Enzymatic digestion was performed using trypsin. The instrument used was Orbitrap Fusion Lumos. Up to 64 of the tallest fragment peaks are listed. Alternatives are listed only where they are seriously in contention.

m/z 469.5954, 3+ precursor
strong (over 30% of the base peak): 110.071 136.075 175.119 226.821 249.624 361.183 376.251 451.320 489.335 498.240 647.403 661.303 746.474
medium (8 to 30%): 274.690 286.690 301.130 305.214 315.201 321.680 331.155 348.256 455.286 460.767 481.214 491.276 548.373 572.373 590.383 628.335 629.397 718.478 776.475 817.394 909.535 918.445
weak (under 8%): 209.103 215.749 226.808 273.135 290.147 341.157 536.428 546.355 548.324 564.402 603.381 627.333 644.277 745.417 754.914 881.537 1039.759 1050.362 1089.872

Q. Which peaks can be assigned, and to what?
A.
m/z 175.12: y1 +R
m/z 290.15: y2 +D
m/z 361.18: y3 +A
m/z 498.24: y4 +H
m/z 249.62: y4^2
m/z 661.30: y5 +Y
m/z 331.16: y5^2
m/z 817.39: y7 +GV
m/z 273.14: y7^3
m/z 918.45: y8 +T
m/z 376.25: b1 +(tmtpro)-A
m/z 489.34: b2 +L
m/z 590.38: b3 +T
m/z 647.40: b4 +G
m/z 746.47: b5 +V
m/z 909.54: b6 +Y
m/z 481.21: y4-NH3
m/z 644.28: y5-NH3
m/z 572.37: b3-H2O
m/z 629.40: b4-H2O
m/z 348.26: a1
m/z 718.48: a5
m/z 881.54: a6
m/z 209.10: internal HA
m/z 301.13: internal YH
m/z 110.07: immonium H
m/z 136.08: immonium Y
m/z 305.21: intact tag

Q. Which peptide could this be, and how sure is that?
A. (tmtpro)-ALTGVYHADR
Certainty: very strong, 99%